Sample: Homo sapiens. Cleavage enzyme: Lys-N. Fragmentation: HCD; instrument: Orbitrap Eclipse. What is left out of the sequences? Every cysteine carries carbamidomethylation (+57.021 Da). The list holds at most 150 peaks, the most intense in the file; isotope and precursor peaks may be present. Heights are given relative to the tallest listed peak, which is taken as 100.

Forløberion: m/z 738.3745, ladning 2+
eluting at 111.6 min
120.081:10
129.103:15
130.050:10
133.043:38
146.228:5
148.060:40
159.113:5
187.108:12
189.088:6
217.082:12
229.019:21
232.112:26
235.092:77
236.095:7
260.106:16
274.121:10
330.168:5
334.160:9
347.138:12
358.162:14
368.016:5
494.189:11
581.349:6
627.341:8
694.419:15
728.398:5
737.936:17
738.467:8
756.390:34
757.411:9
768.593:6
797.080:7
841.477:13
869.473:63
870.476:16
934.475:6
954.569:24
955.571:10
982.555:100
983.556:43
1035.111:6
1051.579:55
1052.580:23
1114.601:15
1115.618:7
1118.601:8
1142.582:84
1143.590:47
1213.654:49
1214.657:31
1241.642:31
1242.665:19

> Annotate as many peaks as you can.
148.060: y1+ +E; 235.092: y2+ +S; 334.160: y3+ +V; 494.189: y4+ +C; 1118.601: y9+; 130.050: b1+ +(ac)-S; 358.162: b3+ +DI; 627.341: b5+ +LR; 756.390: b6+ +E; 869.473: b7+ +L; 982.555: b8+ +L; 1142.582: b9+ +C; 1241.642: b10+ +V; 1213.654: y10-H2O+; 217.082: a2+; 330.168: a3+; 841.477: a7+; 159.113: internal VS-CO; 187.108: internal VS; 232.112: internal CV-CO; 260.106: internal CV; 274.121: internal LC; 347.138: internal CVS; 133.043: imm C(cam); 236.095: y2+ M+1; 870.476: b7+ M+1; 983.556: b8+ M+1; 1143.590: b9+ M+1; 1214.657: y10-H2O+ M+1

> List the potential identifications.
  (ac)-SDILRELLCVSE (confidence 99%)

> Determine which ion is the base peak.
Peak at m/z 982.555, assigned b8+: the first 8 residues (SDILRELL), charge 1+.

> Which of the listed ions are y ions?
y1, y2, y3, y4 and y9.